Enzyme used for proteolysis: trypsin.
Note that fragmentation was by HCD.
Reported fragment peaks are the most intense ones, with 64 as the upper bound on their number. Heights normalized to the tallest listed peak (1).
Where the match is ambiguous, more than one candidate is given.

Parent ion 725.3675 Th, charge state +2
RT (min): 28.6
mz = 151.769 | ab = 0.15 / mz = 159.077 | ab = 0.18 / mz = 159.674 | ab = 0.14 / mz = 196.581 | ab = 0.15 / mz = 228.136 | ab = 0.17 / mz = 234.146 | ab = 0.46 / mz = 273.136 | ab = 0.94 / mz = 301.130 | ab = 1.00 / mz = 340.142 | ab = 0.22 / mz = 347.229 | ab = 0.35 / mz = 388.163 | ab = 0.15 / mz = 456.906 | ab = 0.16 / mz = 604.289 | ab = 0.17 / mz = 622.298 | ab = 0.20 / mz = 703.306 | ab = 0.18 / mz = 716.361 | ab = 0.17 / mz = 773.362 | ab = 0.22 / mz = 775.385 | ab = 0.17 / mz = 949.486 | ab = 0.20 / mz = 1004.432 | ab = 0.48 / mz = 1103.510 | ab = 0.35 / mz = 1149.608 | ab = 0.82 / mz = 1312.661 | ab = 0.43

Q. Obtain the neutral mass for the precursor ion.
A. 1448.720 Da, calculated as (m/z − 1.00728) × 2.

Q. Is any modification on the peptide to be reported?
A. Modifications to report: none.

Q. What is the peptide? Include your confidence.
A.
1. HYSISDVSDVLSK (prob. 0.99)

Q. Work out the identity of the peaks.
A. b2 (301.130) | a2 (273.136) | y11 (1149.608) | b9 (1004.432) | y2 (234.146) | y12 (1312.661) | y3 (347.229) | b10 (1103.510) | y9 (949.486) | b6 (703.306) | precursor-H2O 2+ (716.361) | b3 (388.163)

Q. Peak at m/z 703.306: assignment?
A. m/z 703.306: b6, the first 6 residues (HYSISD), charge 1+.

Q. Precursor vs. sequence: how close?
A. The m/z calculates to 725.3646, so the error is +3.9 ppm.

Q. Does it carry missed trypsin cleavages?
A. None were missed.